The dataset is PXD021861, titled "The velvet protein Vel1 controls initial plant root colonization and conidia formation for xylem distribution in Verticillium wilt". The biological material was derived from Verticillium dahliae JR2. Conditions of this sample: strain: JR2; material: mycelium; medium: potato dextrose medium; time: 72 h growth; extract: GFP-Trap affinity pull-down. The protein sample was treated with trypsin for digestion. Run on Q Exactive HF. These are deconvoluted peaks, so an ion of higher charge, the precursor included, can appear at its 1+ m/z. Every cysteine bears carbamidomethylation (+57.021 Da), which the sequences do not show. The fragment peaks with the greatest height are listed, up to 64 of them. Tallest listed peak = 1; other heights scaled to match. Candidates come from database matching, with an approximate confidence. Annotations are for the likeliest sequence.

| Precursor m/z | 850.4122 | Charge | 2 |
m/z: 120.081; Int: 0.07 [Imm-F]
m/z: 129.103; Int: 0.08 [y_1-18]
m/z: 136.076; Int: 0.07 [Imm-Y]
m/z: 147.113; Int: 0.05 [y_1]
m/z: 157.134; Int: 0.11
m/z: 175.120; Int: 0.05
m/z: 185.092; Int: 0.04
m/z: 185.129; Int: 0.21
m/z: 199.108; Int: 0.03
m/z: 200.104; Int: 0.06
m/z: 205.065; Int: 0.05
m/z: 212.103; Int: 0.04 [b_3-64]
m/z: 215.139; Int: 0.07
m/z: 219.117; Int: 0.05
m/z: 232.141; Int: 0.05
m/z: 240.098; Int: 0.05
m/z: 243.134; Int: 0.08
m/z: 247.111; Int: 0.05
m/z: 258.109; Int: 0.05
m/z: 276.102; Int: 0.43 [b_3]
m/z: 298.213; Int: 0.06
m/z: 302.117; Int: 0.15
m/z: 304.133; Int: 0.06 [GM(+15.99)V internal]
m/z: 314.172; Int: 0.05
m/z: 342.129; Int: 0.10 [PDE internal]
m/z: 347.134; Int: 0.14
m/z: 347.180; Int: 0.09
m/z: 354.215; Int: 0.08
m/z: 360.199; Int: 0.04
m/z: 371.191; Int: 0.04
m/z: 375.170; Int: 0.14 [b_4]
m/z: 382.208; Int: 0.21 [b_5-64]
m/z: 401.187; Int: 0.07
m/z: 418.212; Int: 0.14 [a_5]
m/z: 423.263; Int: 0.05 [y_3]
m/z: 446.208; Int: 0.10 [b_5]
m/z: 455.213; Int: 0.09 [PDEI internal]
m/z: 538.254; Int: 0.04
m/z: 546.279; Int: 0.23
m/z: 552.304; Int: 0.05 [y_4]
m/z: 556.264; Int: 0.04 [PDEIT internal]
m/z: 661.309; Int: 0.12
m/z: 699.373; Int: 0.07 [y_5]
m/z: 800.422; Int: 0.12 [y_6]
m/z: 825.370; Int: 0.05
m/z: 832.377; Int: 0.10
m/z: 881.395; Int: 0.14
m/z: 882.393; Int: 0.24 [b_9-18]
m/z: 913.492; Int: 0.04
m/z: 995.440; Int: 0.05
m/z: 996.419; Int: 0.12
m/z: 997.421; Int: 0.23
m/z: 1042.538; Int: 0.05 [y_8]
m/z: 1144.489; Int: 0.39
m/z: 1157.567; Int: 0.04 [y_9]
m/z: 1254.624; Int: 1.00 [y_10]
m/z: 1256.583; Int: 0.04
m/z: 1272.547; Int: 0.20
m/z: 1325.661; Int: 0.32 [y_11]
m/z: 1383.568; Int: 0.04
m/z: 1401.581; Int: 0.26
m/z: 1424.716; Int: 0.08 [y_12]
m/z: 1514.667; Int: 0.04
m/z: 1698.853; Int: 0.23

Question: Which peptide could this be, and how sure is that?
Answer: {"AGM(+15.99)VAPDEITFEYLK": "99%"}